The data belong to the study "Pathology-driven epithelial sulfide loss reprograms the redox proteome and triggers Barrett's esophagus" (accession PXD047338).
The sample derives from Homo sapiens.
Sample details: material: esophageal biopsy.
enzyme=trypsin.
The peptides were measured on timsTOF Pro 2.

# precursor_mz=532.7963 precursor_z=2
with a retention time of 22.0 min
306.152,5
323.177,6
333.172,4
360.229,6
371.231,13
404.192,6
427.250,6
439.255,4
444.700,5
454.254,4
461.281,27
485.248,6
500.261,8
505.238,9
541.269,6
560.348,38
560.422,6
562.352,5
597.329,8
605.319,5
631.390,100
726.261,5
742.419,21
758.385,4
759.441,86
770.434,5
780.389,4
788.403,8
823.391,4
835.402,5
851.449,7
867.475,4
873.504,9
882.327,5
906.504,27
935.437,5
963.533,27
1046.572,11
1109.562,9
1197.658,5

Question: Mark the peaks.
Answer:
360.229 → y3
461.281 → y4
560.348 → y5
631.390 → y6
759.441 → y7
906.504 → y8
963.533 → y9
505.238 → b5
742.419 → y7-17
404.192 → internal GFQA

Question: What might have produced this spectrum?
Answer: TGFQAVTGKR
Confidence: 0.99

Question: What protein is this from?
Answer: Eukaryotic translation initiation factor 2 subunit 2 (EIF2S2, P20042), residues 316 to 325.

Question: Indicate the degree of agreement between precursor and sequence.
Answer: A theoretical m/z of 532.7960 puts the error at +0.6 ppm.

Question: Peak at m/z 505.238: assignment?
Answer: m/z 505.238 is due to b5, that is, the first 5 residues (TGFQA), charge 1+.

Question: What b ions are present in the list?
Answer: b5.